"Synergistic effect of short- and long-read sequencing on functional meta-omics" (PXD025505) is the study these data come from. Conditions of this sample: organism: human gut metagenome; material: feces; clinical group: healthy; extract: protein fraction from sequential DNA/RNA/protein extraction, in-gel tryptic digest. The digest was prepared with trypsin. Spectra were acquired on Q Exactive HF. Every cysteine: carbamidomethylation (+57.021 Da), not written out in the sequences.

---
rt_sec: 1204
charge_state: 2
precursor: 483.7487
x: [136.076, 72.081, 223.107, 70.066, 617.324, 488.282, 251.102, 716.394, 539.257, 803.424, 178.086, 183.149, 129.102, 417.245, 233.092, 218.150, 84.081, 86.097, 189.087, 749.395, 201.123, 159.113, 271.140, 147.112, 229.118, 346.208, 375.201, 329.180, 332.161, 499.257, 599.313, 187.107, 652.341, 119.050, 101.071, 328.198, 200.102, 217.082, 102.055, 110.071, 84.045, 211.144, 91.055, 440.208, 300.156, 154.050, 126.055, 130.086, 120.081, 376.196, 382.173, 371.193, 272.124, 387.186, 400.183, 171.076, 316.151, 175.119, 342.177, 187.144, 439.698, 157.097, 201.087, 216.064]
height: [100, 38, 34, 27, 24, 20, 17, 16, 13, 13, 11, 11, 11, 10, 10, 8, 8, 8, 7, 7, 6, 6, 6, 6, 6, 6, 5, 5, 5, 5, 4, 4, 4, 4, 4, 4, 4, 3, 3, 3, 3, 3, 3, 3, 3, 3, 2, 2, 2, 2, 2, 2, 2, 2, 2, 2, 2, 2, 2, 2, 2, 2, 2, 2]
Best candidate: YSVEAAQAK (confidence 99%)
Modified residues: none; Chemical formula: C42H67N11O15; Theoretical neutral mass: 965.4818 Da; Explained intensity: 74%; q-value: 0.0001; Precursor neutral mass: 965.483 Da; Stretches of unproven order: none
Peak assignments:
mz,ion
72.081,V immonium
84.045,E-H2O immonium
84.081,K-NH3 immonium
101.071,Q immonium
102.055,E immonium
129.102,y1-H2O
130.086,y1-NH3
136.076,Y immonium
147.112,y1
159.113,int SV-CO
187.107,int SV
200.102,int AQ
201.087,int EA
201.123,y2-NH3
218.150,y2
223.107,a2
229.118,int VE
233.092,b2-H2O
251.102,b2
271.140,int AAQ
272.124,int EAA
300.156,int VEA
316.151,int SVE
328.198,y3-H2O
329.180,y3-NH3
332.161,b3-H2O
342.177,int AAQA
346.208,y3
371.193,int VEAA
387.186,int SVEA
400.183,int EAAQ
417.245,y4
488.282,y5
599.313,y6-H2O
617.324,y6
716.394,y7
803.424,y8